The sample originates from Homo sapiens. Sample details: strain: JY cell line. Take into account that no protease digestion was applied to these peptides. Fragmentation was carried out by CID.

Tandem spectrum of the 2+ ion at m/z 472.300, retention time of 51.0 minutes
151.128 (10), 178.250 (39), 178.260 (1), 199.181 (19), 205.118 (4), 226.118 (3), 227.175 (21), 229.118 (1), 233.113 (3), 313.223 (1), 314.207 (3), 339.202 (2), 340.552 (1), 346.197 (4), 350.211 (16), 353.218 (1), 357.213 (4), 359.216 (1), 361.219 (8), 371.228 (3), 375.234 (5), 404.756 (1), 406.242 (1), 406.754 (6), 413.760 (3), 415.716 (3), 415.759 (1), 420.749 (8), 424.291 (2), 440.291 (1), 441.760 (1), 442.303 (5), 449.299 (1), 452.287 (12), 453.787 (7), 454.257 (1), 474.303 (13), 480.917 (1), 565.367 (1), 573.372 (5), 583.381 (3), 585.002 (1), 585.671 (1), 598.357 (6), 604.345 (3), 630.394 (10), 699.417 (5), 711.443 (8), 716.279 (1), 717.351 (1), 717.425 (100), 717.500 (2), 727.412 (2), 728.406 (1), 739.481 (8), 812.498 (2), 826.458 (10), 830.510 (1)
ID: ILSGVIRSV (99%)
PTMs: none; Molecular formula: C42H78N12O12; Backbone bonds with an ion: 8 of 8; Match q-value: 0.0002; Protein: Syntaxin-binding protein 2 (STXBP2, Q15833); Position in protein: 14-22; Neutral mass: 942.585 Da; Stretches of unproven order: none
Fragment assignments:
mz,ion
205.118,y2
361.219,y3
474.303,y4
573.372,y5
630.394,y6
717.425,y7
359.216,y7++
830.510,y8
415.759,y8++
227.175,b2
314.207,b3
371.228,b4
583.381,b6
739.481,b7
413.760,b8++
699.417,y7-H2O
350.211,y7-H2O++
812.498,y8-H2O
406.754,y8-H2O++
353.218,b4-H2O
452.287,b5-H2O
565.367,b6-H2O
404.756,b8-H2O++
199.181,a2
357.213,int(LSGV)